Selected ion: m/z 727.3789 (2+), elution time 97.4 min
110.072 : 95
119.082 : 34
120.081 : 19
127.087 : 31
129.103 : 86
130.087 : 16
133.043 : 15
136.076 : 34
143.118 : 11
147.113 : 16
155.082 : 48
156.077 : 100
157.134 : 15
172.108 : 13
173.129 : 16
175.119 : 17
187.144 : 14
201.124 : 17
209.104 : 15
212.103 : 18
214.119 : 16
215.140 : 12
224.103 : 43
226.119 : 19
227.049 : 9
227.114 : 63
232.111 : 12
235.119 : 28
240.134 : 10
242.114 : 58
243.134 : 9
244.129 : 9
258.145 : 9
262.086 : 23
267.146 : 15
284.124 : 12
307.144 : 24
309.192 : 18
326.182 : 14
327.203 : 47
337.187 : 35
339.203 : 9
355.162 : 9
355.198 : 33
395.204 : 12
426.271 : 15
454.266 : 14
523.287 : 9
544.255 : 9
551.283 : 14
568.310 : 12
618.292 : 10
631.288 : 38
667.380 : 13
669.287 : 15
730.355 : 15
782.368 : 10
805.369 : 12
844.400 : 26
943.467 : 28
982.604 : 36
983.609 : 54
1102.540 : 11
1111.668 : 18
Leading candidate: GVPGSIVNVSSMVAH, 0.98
Intensity explained: 47% | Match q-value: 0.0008 | Protein: Carbonyl reductase [NADPH] 2 (Cbr2, P08074) | Taxon: Mus musculus | Precursor neutral mass: 1452.743 Da | Specificity: one end was not made by the enzyme
Fragment ions:
y1	156.077
imm. H	110.072
a2	129.103
y2	227.114
PGS internal	242.114
IVN internal	327.203
PGS-H2O internal	224.103
y6	631.288
PGSI internal	355.198
y9	943.467
y8	844.400
IVNV internal	426.271
y2-H2O	209.104
y7	730.355
PGSIV internal	454.266
y3	326.182
PGSIVN internal	568.310
GSI-H2O internal	240.134
y5	544.255
GSI internal	258.145

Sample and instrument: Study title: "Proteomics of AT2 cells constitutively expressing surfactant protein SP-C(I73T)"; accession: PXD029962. The sample analysed here came from Mus musculus. Sample details: strain: C57BL/6J; material: isolated lung alveolar type 2 cells; genotype: Sftpc I73T knock-in (I73T/CreERT). Digest: trypsin. Fragmentation was carried out by HCD, with Q Exactive HF as the instrument.